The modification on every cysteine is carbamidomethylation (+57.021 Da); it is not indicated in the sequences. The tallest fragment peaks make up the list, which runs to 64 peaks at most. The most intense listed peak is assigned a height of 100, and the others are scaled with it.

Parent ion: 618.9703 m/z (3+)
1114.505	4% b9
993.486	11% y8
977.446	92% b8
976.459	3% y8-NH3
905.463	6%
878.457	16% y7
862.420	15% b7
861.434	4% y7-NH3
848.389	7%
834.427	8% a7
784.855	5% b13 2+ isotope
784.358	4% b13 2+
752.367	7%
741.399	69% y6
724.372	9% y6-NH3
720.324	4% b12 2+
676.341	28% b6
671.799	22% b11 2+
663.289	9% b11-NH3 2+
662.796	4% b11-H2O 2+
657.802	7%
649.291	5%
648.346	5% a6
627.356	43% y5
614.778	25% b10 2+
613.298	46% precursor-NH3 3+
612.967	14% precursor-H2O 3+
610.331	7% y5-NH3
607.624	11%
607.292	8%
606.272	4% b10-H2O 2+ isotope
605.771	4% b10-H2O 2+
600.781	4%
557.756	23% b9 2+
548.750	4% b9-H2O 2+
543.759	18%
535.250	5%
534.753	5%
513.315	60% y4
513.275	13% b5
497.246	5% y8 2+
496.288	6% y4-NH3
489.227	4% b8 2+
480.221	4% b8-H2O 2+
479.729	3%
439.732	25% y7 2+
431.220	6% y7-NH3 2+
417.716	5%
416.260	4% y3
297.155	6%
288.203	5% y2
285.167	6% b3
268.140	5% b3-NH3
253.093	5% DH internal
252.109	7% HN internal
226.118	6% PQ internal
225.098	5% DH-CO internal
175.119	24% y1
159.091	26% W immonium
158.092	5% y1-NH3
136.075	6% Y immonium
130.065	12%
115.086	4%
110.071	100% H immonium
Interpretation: AGRVEYWDHNNPQIR
Estimated confidence: confident
Mods: none
Intensity explained: 88%
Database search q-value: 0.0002
Neutral mass: 1853.889 Da
Termini: one end was not made by the enzyme
Order not shown by the fragments: A1-R3, V4-E5

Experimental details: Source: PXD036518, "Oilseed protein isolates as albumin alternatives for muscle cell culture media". The proteins underwent trypsin digestion. Precursors were fragmented using HCD; instrument: Orbitrap Exploris 480.